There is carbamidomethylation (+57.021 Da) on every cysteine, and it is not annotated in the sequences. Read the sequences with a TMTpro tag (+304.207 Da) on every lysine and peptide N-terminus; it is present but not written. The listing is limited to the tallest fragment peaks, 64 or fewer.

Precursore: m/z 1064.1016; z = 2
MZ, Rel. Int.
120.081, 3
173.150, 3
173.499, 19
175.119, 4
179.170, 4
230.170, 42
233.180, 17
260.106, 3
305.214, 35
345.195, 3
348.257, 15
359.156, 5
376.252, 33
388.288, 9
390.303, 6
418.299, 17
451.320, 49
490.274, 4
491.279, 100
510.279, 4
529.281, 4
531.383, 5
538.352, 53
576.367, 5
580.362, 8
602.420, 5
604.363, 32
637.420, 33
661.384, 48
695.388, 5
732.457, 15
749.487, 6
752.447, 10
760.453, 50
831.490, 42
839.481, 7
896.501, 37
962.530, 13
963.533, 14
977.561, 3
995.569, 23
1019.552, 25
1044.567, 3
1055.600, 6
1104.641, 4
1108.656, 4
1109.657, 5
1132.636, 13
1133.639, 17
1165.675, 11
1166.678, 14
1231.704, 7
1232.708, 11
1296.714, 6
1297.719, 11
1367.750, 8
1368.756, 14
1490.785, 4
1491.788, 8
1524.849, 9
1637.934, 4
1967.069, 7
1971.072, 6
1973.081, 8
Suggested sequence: ADIGVAMGIVGSDVSK
Certainty: confident
Next best: none found
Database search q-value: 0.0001 | Taxon: Rattus norvegicus | Stretches of unproven order: none
Labelled peaks: internal AMG = 260.106, intact tag = 305.214, a1 = 348.257, internal VGSD = 359.156, b1 = 376.252, y1 = 451.320, b2 = 491.279, y2 = 538.352, a3 = 576.367, b3 = 604.363, y3 = 637.420, b4 = 661.384, a5 = 732.457, y4 = 752.447, b5 = 760.453, b6 = 831.490, y5 = 839.481, y6 = 896.501, b7 = 962.530, b7 iso1 = 963.533, y7-H2O = 977.561, y7 = 995.569, b8 = 1019.552, a9 = 1104.641, y8 = 1108.656, y8 iso1 = 1109.657, b9 = 1132.636, b9 iso1 = 1133.639, y9 = 1165.675, y9 iso1 = 1166.678, b10 = 1231.704, y10 = 1296.714, y11 = 1367.750, b13 = 1490.785

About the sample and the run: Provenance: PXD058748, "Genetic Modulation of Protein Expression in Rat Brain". Sample origin: Rattus norvegicus. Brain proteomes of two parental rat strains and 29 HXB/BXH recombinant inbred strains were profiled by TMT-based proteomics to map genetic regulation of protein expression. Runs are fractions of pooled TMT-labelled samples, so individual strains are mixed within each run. Conditions of this sample: material: whole brain. Digest: trypsin. Instrument used: Orbitrap Fusion. Fragmentation used: HCD.